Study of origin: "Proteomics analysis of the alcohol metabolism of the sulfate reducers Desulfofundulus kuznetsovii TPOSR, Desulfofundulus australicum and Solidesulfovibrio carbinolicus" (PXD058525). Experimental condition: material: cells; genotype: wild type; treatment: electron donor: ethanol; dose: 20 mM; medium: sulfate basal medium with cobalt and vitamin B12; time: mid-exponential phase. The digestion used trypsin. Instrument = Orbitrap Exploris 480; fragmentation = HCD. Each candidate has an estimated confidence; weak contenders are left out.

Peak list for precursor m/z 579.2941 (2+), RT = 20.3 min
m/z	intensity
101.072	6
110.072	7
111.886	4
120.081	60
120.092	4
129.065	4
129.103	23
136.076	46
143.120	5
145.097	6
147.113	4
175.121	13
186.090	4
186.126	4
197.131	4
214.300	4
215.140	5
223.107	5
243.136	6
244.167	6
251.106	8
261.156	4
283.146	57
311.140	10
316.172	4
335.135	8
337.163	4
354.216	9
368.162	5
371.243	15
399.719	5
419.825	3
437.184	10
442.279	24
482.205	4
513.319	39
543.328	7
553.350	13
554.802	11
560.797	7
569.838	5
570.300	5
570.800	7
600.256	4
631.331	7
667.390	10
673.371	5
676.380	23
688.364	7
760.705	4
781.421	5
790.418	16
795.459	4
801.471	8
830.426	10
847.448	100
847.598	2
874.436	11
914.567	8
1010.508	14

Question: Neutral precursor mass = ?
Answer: The expression (m/z − 1.00728) × 2 evaluates to 1156.574 Da.

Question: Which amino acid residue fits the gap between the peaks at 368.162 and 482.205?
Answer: Peak-to-peak difference 114.043; matches asparagine (N), residue mass 114.043.

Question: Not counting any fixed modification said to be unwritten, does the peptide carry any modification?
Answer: No, there is none to report.

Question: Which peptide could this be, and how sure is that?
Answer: FYGNYAAPVR [very strong]

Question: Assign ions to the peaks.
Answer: F immonium = 120.081 | Y immonium = 136.076 | y1 = 175.121 | int PV = 197.131 | a2 = 283.146 | b2 = 311.140 | int YGN = 335.135 | y3-NH3 = 354.216 | b3 = 368.162 | y3 = 371.243 | y4 = 442.279 | b4 = 482.205 | y5 = 513.319 | y6 = 676.380 | y7 = 790.418 | y8-NH3 = 830.426 | y8 = 847.448 | y9 = 1010.508